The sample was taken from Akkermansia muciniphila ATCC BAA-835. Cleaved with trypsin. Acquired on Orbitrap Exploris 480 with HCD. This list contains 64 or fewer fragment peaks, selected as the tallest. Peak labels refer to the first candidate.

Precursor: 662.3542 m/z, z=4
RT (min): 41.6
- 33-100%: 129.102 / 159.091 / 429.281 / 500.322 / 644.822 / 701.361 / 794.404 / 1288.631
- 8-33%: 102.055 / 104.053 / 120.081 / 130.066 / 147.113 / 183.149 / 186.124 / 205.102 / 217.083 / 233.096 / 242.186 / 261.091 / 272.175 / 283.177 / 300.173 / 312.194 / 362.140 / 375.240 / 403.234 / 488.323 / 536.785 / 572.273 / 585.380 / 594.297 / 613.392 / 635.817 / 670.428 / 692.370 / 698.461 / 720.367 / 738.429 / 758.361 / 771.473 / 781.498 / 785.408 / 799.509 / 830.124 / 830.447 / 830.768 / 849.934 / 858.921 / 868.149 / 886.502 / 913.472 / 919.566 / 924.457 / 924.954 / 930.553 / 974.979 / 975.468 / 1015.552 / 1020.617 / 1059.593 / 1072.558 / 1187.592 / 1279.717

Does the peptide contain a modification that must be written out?
No, none to report.

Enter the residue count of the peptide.
24 residues in total.

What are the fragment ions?
147.113 [y1 +K], 429.281 [y4 +PGK], 500.322 [y5 +A], 613.392 [y6 +L], 670.428 [y7 +G], 771.473 [y8 +T], 886.502 [y9 +D], 1015.552 [y10 +E], 1072.558 [y11 +G], 536.785 [y11^2], 1187.592 [y12 +D], 594.297 [y12^2], 1288.631 [y13 +T], 644.822 [y13^2], 701.361 [y14^2 +L], 794.404 [y15^2 +W], 858.921 [y16^2 +E], 924.457 [y17^2 +M], 974.979 [y18^2 +T], 720.367 [y20^3 +PI], 242.186 [b2 +LK], 488.323 [b4 +FV], 585.380 [b5 +P], 698.461 [b6 +I], 799.509 [b7 +T], 930.553 [b8 +M], 1059.593 [b9 +E], 129.102 [y1-H2O], 635.817 [y13-H2O^2], 692.370 [y14-H2O^2], 785.408 [y15-H2O^2], 849.934 [y16-H2O^2], 186.124 [b3-H2O^2], 781.498 [b7-H2O], 205.102 [int(TM-CO)], 217.083 [int(TD)], 233.096 [int(TM)], 261.091 [int(ME)], 272.175 [int(WL-CO)], 283.177 [int(PGK)], 300.173 [int(WL)], 312.194 [int(PIT)], 362.140 [int(TME)], 375.240 [int(KFV)], 572.273 [int(PITME)], 102.055 [imm E], 104.053 [imm M], 120.081 [imm F], 159.091 [imm W], 924.954 [y17^2 13C]

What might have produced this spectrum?
LKFVPITMEWLTDGEDTGLAPGKK
Match confidence: near certain, 99%
Other possibilities: none close

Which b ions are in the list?
b2, b4, b5, b6, b7, b8 and b9.